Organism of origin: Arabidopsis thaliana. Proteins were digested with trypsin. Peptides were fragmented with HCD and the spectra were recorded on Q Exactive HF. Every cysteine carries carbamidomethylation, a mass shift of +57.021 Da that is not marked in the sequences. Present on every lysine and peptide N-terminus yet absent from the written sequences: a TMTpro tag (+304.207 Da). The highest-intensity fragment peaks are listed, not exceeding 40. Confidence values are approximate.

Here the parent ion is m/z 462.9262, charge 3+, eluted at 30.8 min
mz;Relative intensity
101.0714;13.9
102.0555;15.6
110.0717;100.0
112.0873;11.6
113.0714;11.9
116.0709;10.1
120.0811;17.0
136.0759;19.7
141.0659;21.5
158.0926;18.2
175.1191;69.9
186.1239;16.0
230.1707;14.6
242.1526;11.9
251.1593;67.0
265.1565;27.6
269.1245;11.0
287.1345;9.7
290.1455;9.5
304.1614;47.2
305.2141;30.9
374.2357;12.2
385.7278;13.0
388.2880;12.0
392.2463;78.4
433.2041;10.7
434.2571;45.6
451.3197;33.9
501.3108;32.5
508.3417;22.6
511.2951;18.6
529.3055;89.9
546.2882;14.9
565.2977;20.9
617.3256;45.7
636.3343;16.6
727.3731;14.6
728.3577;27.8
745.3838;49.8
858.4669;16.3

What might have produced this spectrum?
SHIQALEER (confident)

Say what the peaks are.
110.0717: imm. H
529.3055: b2
392.2463: b1
175.1191: y1
745.3838: y6
304.1614: y2
617.3256: y5
501.3108: a2
305.2141: cleaved tag
728.3577: y6-NH3
265.1565: b2++
511.2951: b2-H2O
158.0926: y1-NH3
858.4669: y7
102.0555: imm. E
546.2882: y4
727.3731: y6-H2O
101.0714: imm. Q
385.7278: b4++
112.0873: imm. R-NH3
433.2041: y3
287.1345: y2-NH3

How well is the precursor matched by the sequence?
Calculation gives m/z 462.9269, hence an error of -1.4 ppm.

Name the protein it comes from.
Hexosyltransferase GAUT11 (GAUT11, Q949Q1), residues 163 to 171 (other genes whose proteins hold it: 1).

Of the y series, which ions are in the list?
y1, y2, y3, y4, y5, y6 and y7.